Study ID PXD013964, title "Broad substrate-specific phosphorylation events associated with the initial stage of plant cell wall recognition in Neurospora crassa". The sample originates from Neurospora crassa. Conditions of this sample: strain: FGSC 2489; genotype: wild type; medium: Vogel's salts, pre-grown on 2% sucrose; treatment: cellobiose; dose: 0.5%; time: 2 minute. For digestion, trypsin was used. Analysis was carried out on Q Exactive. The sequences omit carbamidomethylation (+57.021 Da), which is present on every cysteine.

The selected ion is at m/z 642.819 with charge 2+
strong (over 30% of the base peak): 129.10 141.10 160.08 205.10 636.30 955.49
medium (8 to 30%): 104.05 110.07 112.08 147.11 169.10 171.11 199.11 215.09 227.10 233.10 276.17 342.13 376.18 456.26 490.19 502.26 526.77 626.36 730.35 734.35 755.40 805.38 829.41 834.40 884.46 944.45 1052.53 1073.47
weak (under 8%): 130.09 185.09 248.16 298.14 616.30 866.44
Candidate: MTPAEEGLHATK 0.99
Modifications: none | Theoretical neutral mass: 1283.6180 Da | Bonds covered: 7 of 11 | From protein: Cytochrome c1, heme protein, mitochondrial (cyt-1, P07142) | Order not fixed by the main ion series: M1-T2, A4-E5, G7-L8, H9-A10
Annotated peaks:
mz,ion
104.05,immonium M
110.07,immonium H
129.10,y_1-H2O
130.09,y_1-NH3
147.11,y_1
205.10,a_2
215.09,b_2-H2O
233.10,b_2
248.16,y_2
298.14,int. PAE
456.26,y_4
526.77,y_10++
626.36,y_6
755.40,y_7
866.44,y_8-H2O
955.49,y_9
1052.53,y_10